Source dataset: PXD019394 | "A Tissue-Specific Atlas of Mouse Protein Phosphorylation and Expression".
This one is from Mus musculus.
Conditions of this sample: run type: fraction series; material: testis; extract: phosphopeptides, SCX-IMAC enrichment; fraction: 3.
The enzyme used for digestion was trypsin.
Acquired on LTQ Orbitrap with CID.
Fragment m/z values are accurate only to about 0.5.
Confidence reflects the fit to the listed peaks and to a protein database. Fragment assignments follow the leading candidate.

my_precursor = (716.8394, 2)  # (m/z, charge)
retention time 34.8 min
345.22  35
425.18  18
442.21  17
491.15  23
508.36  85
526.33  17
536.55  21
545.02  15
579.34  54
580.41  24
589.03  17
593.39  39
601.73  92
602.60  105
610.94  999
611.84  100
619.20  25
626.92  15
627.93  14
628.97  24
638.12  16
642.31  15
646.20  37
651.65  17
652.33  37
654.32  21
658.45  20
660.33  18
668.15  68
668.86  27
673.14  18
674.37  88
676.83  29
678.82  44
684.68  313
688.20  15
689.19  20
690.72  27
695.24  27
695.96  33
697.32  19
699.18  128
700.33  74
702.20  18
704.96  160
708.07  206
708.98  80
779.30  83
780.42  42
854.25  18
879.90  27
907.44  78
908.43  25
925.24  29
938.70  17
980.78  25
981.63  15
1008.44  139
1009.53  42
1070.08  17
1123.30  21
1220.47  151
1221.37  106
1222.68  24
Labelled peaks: y3 (345.22), y4-17 (491.15), y4 (508.36), y5 (579.34), y5 13C (580.41), y11-18^2 (601.73), y11^2 (610.94), b6 (654.32), y7 (779.30), y7 13C (780.42), b9 (925.24), y9 (1008.44), y9 13C (1009.53), y11 (1220.47), y11 13C (1221.37)
Leading candidate: PDPDTQAEAYVAR (prob. 99%)
Mods: none
Molecular formula: C61H93N17O23
Theoretical neutral mass: 1431.6630 Da
Precursor error: +0.9 ppm
Matched intensity: 46%
Cleavages seen: 6 of 12
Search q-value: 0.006
Organism: Mus musculus
Observed mass: 1431.664 Da
Peptide ends: one end was not made by the enzyme
Order taken from the database: P1-D2, P3-D4, T5-Q6, A7-E8, V11-R13